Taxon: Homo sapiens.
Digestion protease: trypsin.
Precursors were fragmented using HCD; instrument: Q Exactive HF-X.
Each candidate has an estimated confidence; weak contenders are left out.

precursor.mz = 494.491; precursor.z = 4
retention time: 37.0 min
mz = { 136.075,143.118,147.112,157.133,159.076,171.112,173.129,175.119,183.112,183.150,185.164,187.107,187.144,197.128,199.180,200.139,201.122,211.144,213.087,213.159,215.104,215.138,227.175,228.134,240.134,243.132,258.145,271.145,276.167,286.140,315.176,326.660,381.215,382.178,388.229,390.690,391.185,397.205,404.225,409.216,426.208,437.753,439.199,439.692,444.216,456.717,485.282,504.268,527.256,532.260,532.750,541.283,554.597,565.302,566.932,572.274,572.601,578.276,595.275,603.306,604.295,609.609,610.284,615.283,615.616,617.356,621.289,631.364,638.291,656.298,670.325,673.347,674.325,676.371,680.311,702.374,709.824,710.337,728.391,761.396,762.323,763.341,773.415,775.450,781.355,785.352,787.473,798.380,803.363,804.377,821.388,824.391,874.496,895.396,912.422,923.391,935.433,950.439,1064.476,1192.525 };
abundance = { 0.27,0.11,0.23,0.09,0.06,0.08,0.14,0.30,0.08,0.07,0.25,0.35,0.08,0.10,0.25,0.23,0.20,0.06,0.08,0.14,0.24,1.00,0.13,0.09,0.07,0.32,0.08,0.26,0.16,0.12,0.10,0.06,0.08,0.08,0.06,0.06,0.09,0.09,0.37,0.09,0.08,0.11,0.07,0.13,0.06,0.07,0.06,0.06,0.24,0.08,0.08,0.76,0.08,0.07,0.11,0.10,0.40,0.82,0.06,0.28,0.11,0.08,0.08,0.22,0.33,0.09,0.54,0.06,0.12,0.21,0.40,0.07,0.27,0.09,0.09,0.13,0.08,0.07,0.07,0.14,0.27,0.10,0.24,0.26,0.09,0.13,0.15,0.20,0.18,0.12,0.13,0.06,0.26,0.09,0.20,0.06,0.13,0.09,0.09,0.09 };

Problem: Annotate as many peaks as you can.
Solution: {"215.138": "a2", "578.276": "y14^3", "541.283": "y4", "621.289": "y15^3", "670.325": "y5", "404.225": "y3", "243.132": "b2", "175.119": "y1", "271.145": "y4^2", "912.422": "y7", "798.380": "y6", "276.167": "y2", "315.176": "ASR internal", "895.396": "y7-NH3", "781.355": "y6-NH3", "391.185": "y6-NH3^2", "709.824": "y11^2", "554.597": "y13^3", "532.260": "b9^2", "456.717": "y7^2", "595.275": "y9-NH3^2", "390.690": "y6-H2O^2", "326.660": "y5-H2O^2", "444.216": "EASR internal"}

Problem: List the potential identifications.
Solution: {"LEASRPDFFNQEHQTR": "99%"}

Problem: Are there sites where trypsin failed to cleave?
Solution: Missed sites: 0.